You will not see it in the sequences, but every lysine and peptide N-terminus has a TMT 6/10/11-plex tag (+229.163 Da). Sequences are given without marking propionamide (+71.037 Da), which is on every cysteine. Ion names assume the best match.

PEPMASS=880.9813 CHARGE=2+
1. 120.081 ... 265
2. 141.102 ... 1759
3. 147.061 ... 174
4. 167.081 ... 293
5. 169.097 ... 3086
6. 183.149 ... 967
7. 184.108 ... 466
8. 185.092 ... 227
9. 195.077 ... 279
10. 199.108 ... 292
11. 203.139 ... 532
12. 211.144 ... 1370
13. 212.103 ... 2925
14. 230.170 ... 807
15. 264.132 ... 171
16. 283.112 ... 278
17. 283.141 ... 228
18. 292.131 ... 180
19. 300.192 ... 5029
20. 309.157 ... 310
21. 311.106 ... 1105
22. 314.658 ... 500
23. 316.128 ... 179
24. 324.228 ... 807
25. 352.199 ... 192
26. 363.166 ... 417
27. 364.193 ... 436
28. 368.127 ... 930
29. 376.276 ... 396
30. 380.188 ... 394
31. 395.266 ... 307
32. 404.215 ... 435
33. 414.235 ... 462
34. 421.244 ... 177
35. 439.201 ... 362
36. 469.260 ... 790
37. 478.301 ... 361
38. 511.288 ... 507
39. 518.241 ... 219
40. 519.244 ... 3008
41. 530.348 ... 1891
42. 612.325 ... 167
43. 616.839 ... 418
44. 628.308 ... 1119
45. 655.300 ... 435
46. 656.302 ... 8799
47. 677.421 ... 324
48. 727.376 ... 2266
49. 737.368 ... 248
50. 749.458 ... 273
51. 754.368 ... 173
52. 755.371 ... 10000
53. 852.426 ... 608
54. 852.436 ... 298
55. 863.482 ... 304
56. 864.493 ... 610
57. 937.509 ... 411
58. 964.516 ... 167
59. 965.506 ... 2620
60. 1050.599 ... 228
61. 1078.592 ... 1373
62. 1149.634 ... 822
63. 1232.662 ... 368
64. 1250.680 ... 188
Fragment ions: 203.139 is y2 +AL, 300.192 is y3 +P, 414.235 is y4 +N, 511.288 is y5 +P, 404.215 is b1 +C, 519.244 is b2 +D, 656.302 is b3 +H, 755.371 is b4 +V, 852.426 is b5 +P, 965.506 is b6 +L, 1078.592 is b7 +L, 1149.634 is b8 +A, 1250.680 is b9 +T, 737.368 is b4-H2O, 1232.662 is b9-H2O, 616.839 is b9-H2O^2, 628.308 is a3, 727.376 is a4, 937.509 is a6, 1050.599 is a7, 141.102 is PA-CO internal, 169.097 is PA internal, 183.149 is PL-CO internal, 184.108 is PN-CO internal, 199.108 is TP internal, 211.144 is PL internal, 212.103 is PN internal, 283.141 is NPA internal, 309.157 is PNP internal, 324.228 is PLL internal, 395.266 is PLLA internal, 230.170 is intact tag
Candidate sequences:
#1 CDHVPLLATPNPAL (confidence 0.99)
Mods: only the fixed ones; Formula: C76[13C]4H130N19[15N]O22S; Mass error: -0.8 ppm; Bond coverage: 12 of 13; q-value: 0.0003; Protein match: Solute carrier family 22 member 17 (Slc22a17, Q9D9E0); Residues: 388-401; Measured neutral mass: 1759.948 Da; Order not fixed by the main ion series: A13-L14

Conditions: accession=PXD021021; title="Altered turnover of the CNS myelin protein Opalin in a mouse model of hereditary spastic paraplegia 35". The sample was prepared from Mus musculus. The sample: material: brain myelin; mixed conditions: wild type and FA2H knockout at 6, 13 and 17 months. The peptides result from digestion with trypsin. Spectra from LTQ Orbitrap Velos. Fragment peaks have been charge-reduced to 1+ wherever their charge could be determined.